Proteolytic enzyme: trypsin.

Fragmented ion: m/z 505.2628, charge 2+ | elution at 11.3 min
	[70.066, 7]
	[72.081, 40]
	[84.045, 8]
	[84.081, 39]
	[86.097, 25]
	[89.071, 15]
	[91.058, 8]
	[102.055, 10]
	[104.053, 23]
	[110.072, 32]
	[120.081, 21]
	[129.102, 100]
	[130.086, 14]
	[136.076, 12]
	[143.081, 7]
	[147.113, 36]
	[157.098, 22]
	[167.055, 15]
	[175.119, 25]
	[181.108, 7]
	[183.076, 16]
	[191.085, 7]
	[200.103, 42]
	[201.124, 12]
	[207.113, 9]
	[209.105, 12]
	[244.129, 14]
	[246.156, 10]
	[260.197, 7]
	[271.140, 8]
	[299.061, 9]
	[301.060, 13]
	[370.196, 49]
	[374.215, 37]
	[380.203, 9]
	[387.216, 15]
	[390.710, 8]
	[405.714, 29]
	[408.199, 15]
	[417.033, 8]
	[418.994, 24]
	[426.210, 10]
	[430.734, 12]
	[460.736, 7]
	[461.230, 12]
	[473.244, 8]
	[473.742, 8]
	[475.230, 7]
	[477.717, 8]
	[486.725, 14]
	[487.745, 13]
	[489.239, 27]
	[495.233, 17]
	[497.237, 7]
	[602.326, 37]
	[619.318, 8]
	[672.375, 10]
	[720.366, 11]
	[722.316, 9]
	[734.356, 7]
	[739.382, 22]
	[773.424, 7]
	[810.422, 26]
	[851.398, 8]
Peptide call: AQAHIN(deam)AGAR
Certainty: secure
Modified residues: deamidation on N6
Elemental formula: C41H68N16O14
Calculated mass: 1008.5101 Da
Precursor error: +0.9 ppm
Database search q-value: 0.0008
Stretches of unproven order: A1-Q2, A7-G8
Marked peaks: y7²⁺ (370.196) | b2 (200.103) | y4 (374.215) | y6 (602.326) | immonium H (110.072) | y8²⁺ (405.714) | y5 (489.239) | y8 (810.422) | y1 (175.119) | immonium L/I (86.097) | y7 (739.382) | b2-NH3 (183.076) | b4 (408.199) | y9-NH3²⁺ (461.230) | y2 (246.156) | a4 (380.203) | b3 (271.140) | immonium Q-NH3 (84.045)